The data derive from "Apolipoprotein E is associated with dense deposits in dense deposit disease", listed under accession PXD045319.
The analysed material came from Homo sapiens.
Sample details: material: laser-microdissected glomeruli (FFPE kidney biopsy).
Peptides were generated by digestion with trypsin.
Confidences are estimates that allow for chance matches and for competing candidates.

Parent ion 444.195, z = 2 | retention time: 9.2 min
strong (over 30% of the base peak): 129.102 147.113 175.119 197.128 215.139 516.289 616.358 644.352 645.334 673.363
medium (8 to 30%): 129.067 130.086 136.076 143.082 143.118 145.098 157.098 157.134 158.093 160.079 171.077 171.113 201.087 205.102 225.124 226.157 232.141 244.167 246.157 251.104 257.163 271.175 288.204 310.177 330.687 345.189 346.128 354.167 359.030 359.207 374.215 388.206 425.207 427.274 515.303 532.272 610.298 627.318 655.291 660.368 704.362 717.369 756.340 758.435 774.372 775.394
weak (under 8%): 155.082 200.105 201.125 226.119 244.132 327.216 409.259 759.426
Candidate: MTTEDYK (probable)
Formula: C37H58N8O15S
Monoisotopic mass: 886.3742 Da
Cleavages seen: 5 of 6
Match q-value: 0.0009
From protein: Zinc finger protein 185 (ZNF185, O15231)
Position in protein: 136-142
Neutral mass: 886.375 Da
Order not fixed by the main ion series: T3-E4
Assignments: 129.102 -> y1-H2O; 130.086 -> y1-NH3; 136.076 -> imm. Y; 147.113 -> y1; 205.102 -> a2; 310.177 -> y2; 425.207 -> y3; 655.291 -> y5; 756.340 -> y6